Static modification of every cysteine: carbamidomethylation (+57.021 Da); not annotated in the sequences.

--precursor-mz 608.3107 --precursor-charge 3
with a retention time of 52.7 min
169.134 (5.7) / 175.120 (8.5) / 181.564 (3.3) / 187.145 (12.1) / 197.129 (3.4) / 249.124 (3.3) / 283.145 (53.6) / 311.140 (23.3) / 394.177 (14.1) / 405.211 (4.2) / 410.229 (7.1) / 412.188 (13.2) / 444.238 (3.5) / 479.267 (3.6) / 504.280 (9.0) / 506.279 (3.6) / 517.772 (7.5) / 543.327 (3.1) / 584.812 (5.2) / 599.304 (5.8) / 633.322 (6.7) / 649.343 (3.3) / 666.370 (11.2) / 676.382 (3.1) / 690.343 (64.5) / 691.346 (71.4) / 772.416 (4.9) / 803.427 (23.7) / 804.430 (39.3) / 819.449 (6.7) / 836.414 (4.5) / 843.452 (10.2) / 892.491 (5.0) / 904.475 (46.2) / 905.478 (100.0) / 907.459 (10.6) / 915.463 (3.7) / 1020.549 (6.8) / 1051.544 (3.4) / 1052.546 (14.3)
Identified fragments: 175.120 y1, 506.279 y4, 543.327 y5-CH4SO, 584.812 y11-H2O++
Rank 1: GVLM[+15.9949]YGPPGTGK[+42.0106]TLM[+15.9949]AR [0.50]; alternatively [+42.0106]-GVLM[+15.9949]YGPPGTGKTLM[+15.9949]AR [0.10]; alternatively something unlisted [0.40]

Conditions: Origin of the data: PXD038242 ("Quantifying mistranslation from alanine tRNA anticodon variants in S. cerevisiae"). organism=Saccharomyces cerevisiae. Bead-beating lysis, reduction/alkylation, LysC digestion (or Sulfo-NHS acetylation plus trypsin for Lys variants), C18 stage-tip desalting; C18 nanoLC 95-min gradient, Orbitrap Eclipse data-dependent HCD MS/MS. Experimental condition: material: cells; medium: medium lacking leucine and uracil. The protease used was trypsin. The measurements used Orbitrap Eclipse as the mass spectrometer and HCD for fragmentation.